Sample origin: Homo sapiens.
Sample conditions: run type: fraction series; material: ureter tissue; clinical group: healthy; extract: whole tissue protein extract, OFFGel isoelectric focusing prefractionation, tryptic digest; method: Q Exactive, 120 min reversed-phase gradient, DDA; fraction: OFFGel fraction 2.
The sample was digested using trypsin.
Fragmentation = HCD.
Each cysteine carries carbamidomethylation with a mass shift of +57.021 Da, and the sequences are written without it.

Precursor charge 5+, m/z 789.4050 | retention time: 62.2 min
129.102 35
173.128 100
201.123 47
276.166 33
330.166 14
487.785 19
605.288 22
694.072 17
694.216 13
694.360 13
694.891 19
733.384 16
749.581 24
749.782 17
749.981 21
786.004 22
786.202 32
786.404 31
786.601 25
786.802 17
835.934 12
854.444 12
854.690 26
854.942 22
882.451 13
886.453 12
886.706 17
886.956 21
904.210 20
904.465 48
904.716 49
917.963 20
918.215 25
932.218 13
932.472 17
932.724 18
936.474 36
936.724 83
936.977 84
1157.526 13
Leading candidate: SLEAQAEKYSQKEDRYEEEIKVLSDKLKEAETR
Estimated confidence: 0.90
Formula: C169H276N46O62
Calculated mass: 3941.9858 Da
Precursor error: +0.7 ppm
Intensity explained: 36%
From protein: Tropomyosin alpha-1 chain (TPM1, P09493)
Location: 206-238
Organism: Homo sapiens
Observed mass: 3941.989 Da
Order taken from the database: S1-L2, A4-E19, I20-K21, V22-D25, K26-L27, E29-E31, T32-R33
Assigned peaks: 276.166 [y(2)]; 605.288 [y(5)]; 733.384 [y(6)]; 487.785 [y(8)²⁺]; 694.891 [y(12)²⁺]; 201.123 [b(2)]; 330.166 [b(3)]; 1157.526 [b(19)²⁺]; 173.128 [a(2)]; 786.004 [prec-NH3⁵⁺]; 786.202 [prec-NH3⁵⁺ 13C]; 786.404 [prec-NH3⁵⁺ 13C2]; 786.601 [prec-NH3⁵⁺ 13C3]